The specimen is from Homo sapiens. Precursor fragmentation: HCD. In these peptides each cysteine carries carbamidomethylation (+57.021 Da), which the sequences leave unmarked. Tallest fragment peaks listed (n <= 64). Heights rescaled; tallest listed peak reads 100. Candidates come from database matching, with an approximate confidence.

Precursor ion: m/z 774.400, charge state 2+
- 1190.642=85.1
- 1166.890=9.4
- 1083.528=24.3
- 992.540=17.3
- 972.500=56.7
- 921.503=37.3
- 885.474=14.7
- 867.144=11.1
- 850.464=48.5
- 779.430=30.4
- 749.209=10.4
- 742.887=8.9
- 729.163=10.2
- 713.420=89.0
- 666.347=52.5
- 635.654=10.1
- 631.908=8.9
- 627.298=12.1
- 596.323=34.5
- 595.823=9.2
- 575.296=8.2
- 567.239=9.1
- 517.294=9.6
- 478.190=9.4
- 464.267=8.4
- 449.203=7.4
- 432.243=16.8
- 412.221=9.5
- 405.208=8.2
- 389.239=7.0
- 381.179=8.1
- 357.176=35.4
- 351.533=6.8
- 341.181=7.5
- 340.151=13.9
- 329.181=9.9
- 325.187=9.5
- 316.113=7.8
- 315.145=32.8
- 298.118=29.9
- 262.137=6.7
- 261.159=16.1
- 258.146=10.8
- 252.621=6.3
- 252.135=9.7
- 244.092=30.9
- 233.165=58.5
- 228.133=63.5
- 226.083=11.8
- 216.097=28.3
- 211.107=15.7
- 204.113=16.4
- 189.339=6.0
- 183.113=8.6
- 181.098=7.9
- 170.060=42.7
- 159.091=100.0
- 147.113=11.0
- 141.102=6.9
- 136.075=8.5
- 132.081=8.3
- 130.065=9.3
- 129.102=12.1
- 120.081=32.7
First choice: INEPTAAAIAYGLDK isolated at M+1 (prob. 0.85)
Theoretical neutral mass: 1545.8039 Da | Bond coverage: 10 of 14
Marked peaks:
y_1-H2O	129.102
imm. Y	136.075
y_1	147.113
b_2-NH3	211.107
b_2	228.133
y_2	262.137
a_3	329.181
b_3-NH3	340.151
int. PTAA	341.181
b_3	357.176
int. PTAAA	412.221
y_4	432.243
int. YGLD	449.203
y_12²⁺	595.823
y_12²⁺+i	596.323
y_6	666.347
y_7	779.430
y_8	850.464
y_9	921.503
y_10	992.540
y_12	1190.642